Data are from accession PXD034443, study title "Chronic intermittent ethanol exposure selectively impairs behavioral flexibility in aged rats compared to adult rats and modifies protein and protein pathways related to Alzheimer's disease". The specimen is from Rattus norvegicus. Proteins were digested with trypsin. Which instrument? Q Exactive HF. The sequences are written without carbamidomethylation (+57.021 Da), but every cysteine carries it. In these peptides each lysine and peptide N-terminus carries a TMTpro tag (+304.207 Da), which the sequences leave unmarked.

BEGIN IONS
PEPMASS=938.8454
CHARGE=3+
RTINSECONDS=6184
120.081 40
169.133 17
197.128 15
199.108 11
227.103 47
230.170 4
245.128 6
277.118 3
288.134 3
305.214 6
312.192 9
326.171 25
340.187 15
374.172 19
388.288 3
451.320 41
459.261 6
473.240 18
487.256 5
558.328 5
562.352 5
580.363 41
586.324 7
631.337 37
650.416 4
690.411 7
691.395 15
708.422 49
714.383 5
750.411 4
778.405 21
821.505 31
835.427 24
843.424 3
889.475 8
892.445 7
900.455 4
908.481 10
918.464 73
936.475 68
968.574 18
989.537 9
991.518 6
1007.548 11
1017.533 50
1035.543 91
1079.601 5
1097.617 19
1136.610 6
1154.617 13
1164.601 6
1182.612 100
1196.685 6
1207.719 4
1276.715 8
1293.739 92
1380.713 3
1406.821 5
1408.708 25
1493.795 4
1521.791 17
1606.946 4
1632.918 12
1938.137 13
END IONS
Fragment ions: [(451.320, "y1 +K"), (580.363, "y2 +E"), (708.422, "y3 +Q"), (821.505, "y4 +L"), (968.574, "y5 +F"), (1097.617, "y6 +E"), (1196.685, "y7 +V"), (1293.739, "y8 +P"), (1406.821, "y9 +I"), (1632.918, "y11 +PE"), (631.337, "b4"), (778.405, "b5 +F"), (835.427, "b6 +G"), (936.475, "b7 +T"), (1035.543, "b8 +V"), (1182.612, "b9 +F"), (1408.708, "b11 +PE"), (1521.791, "b12 +I"), (562.352, "y2-H2O"), (690.411, "y3-H2O"), (691.395, "y3-NH3"), (1079.601, "y6-H2O"), (1276.715, "y8-NH3"), (918.464, "b7-H2O"), (1017.533, "b8-H2O"), (1164.601, "b9-H2O"), (750.411, "a5"), (908.481, "a7"), (1007.548, "a8"), (1154.617, "a9"), (1380.713, "a11"), (1493.795, "a12"), (169.133, "int PV-CO"), (197.128, "int PV"), (199.108, "int PE-CO"), (227.103, "int PE"), (245.128, "int FP"), (277.118, "int EF"), (326.171, "int PVE"), (340.187, "int PEI"), (374.172, "int FPE"), (473.240, "int VFPE"), (487.256, "int FPEI"), (586.324, "int PVEFL"), (714.383, "int PVEFLQ"), (120.081, "immonium F"), (305.214, "tag ion")]
Hits:
* PGGDFGTVFPEIPVEFLQEK - 99%
Chemical formula: C120[13C]14H202N24[15N]4O37
Mass error: +0.2 ppm
Matched intensity: 92%
Cleavages seen: 15 of 19
Organism: Rattus norvegicus
Observed mass: 2813.514 Da